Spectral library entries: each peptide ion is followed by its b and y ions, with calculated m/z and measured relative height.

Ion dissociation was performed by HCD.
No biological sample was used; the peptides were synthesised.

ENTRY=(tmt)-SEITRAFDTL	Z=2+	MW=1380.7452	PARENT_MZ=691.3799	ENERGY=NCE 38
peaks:
[132.102,2] [y1]
[233.150,8] [y2]
[317.202,6] [b1]
[408.742,13] [b5++]
[444.261,2] [b6++]
[446.245,16] [b2]
[517.795,5] [b7++]
[559.329,17] [b3]
[575.309,100] [b8++]
[625.833,6] [b9++]
[660.377,8] [b4]
[722.383,1] [y6]
[823.431,3] [y7]
[936.515,4] [y8]
[1065.557,3] [y9]
//

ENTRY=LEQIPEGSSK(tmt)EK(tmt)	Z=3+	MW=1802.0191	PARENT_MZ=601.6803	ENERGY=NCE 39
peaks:
[243.134,14] [b2]
[371.193,25] [b3]
[376.276,4] [y1]
[475.308,2] [y4++]
[484.277,1] [b4]
[505.318,2] [y2]
[518.824,2] [y5++]
[547.335,18] [y6++]
[611.856,10] [y7++]
[660.382,100] [y8++]
[716.924,5] [y9++]
//

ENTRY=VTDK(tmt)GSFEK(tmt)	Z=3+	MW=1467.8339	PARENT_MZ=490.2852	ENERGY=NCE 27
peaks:
[201.123,23] [b2]
[326.697,9] [y3++]
[337.208,20] [b4++]
[365.718,8] [b5++]
[376.276,61] [y1]
[409.234,18] [b6++]
[505.318,100] [y2]
[577.353,30] [y6++]
[634.866,63] [y7++]
[652.387,54] [y3]
[685.390,29] [y8++]
[739.419,15] [y4]
[796.440,17] [y5]
[817.462,8] [b6]
//

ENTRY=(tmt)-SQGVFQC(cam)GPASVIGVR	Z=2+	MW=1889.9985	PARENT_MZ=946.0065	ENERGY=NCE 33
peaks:
[175.119,74] [y1]
[317.202,73] [b1]
[331.209,33] [y3]
[444.293,9] [y4]
[445.261,50] [b2]
[502.282,63] [b3]
[543.361,18] [y5]
[601.351,99] [b4]
[630.393,10] [y6]
[748.419,64] [b5]
[798.483,31] [y8]
[855.505,65] [y9]
[876.478,62] [b6]
[1015.535,76] [y10]
[1036.508,45] [b7]
[1093.530,61] [b8]
[1143.594,50] [y11]
[1261.620,16] [b10]
[1290.662,100] [y12]
[1348.652,24] [b11]
[1389.731,9] [y13]
[1446.752,55] [y14]
[1447.720,27] [b12]
[1560.804,6] [b13]
[1574.811,30] [y15]
[1617.826,6] [b14]
[1716.894,19] [b15]
//

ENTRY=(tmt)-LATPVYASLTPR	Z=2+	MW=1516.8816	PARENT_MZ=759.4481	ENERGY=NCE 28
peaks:
[175.119,7] [y1]
[272.172,18] [y2]
[343.254,85] [b1]
[373.219,7] [y3]
[414.291,65] [b2]
[486.303,3] [y4]
[502.282,2] [y9++]
[515.339,100] [b3]
[552.806,2] [y10++]
[573.336,6] [y5]
[644.373,5] [y6]
[711.460,17] [b5]
[807.436,8] [y7]
[874.524,6] [b6]
[906.504,2] [y8]
[945.561,7] [b7]
[1003.557,62] [y9]
[1032.593,5] [b8]
[1104.605,23] [y10]
[1175.642,41] [y11]
[1246.724,11] [b10]
[1343.777,2] [b11]
//

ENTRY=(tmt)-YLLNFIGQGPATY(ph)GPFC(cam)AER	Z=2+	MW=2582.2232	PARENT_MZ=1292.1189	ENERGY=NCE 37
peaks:
[175.119,26] [y1]
[304.162,9] [y2]
[375.199,9] [y3]
[393.234,100] [b1]
[506.318,97] [b2]
[535.229,14] [y4]
[619.402,54] [b3]
[733.445,92] [b4]
[779.350,15] [y6]
[836.372,23] [y7]
[880.513,62] [b5]
[993.597,35] [b6]
[1050.619,14] [b7]
[1079.402,8] [y8]
[1178.677,16] [b8]
[1180.449,13] [y9]
[1235.699,11] [b9]
[1348.539,14] [y11]
[1405.561,20] [y12]
[1590.641,19] [y14]
//

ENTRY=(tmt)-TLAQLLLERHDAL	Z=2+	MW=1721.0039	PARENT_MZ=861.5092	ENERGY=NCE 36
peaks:
[331.218,46] [b1]
[444.302,25] [b2]
[455.225,11] [y4]
[515.339,14] [b3]
[611.326,18] [y5]
[634.400,30] [b9++]
[643.398,27] [b4]
[756.482,26] [b5]
[760.443,100] [b11++]
[795.962,18] [b12++]
[869.566,25] [b6]
[966.537,17] [y8]
[1079.621,11] [y9]
[1111.692,10] [b8]
[1207.679,10] [y10]
[1278.716,17] [y11]
[1391.801,16] [y12]
//

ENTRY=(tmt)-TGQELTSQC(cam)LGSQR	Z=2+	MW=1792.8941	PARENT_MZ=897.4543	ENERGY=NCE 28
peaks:
[175.119,99] [y1]
[303.178,17] [y2]
[331.218,100] [b1]
[388.239,36] [b2]
[390.210,17] [y3]
[447.231,46] [y4]
[516.298,58] [b3]
[560.315,20] [y5]
[645.341,95] [b4]
[720.346,21] [y6]
[758.425,64] [b5]
[848.404,18] [y7]
[859.472,51] [b6]
[935.436,38] [y8]
[946.504,15] [b7]
[1036.484,35] [y9]
[1074.563,17] [b8]
[1149.568,29] [y10]
[1234.594,14] [b9]
[1278.611,12] [y11]
[1347.678,12] [b10]
[1404.699,5] [b11]
[1406.669,6] [y12]
[1463.691,14] [y13]
[1491.731,2] [b12]
//

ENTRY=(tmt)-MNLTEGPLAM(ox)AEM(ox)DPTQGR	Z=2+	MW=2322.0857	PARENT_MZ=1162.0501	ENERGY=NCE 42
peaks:
[175.119,7] [y1]
[232.140,3] [y2]
[360.199,6] [y3]
[361.211,14] [b1]
[461.247,1] [y4]
[475.254,28] [b2]
[558.299,100] [y5]
[588.338,13] [b3]
[673.326,2] [y6]
[689.385,10] [b4]
[818.428,10] [b5]
[875.449,9] [b6]
[972.502,2] [b7]
[1085.586,4] [b8]
[1156.623,3] [b9]
//

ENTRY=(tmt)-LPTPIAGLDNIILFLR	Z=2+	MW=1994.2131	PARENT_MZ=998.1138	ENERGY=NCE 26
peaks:
[175.119,6] [y1]
[343.254,100] [b1]
[435.271,4] [y3]
[541.355,12] [b3]
[727.940,14] [y13++]
[751.492,6] [b5]
[822.529,4] [b6]
[826.990,22] [y15++]
[888.567,16] [y7]
[1107.661,10] [b9]
[1173.699,8] [y10]
[1244.736,10] [y11]
[1447.872,2] [b12]
[1454.873,14] [y13]
[1652.973,84] [y15]
[1821.109,4] [b15]
//

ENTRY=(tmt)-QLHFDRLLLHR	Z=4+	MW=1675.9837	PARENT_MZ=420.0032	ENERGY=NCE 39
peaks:
[120.081,22] [imm F]
[156.593,2] [y2++]
[175.119,56] [y1]
[304.690,7] [b3++]
[312.178,16] [y2]
[342.861,7] [b6+++]
[358.229,100] [b1]
[378.224,2] [b4++]
[402.900,6] [y9+++]
[404.269,21] [y6++]
[425.262,17] [y3]
[435.737,7] [b5++]
[461.783,9] [y7++]
[471.313,45] [b2]
[513.788,10] [b6++]
[535.317,42] [y8++]
[538.346,11] [y4]
[570.330,5] [b7++]
[603.846,11] [y9++]
[608.372,5] [b3]
[626.872,8] [b8++]
[651.430,8] [y5]
[660.388,3] [y10++]
[683.414,2] [b9++]
[755.440,1] [b4]
[870.467,1] [b5]
//

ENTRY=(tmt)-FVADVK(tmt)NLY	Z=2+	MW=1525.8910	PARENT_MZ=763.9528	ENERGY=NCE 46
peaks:
[182.081,1] [y1]
[377.239,57] [b1]
[476.307,29] [b2]
[547.344,16] [b3]
[559.852,2] [b6++]
[616.874,3] [b7++]
[662.371,100] [b4]
[761.440,12] [b5]
[766.466,9] [y4]
[865.534,7] [y5]
[980.561,3] [y6]
[1051.599,3] [y7]
//

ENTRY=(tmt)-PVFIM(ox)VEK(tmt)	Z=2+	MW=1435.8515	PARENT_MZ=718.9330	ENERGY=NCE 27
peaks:
[376.276,25] [y1]
[426.291,25] [b2]
[505.318,8] [y2]
[573.360,25] [b3]
[604.387,8] [y3]
[686.444,100] [b4]
[751.422,17] [y4]
[864.506,8] [y5]
[1011.575,8] [y6]
//

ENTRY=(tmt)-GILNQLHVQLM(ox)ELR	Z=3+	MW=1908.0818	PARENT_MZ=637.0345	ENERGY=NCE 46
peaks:
[175.119,40] [y1]
[287.192,29] [b1]
[288.203,50] [y2]
[400.276,100] [b2]
[417.246,8] [y3]
[503.306,15] [b7++]
[513.360,69] [b3]
[552.840,4] [b8++]
[564.281,1] [y4]
[616.869,3] [b9++]
[627.403,74] [b4]
[677.365,1] [y5]
[755.461,61] [b5]
[805.424,2] [y6]
[868.545,22] [b6]
//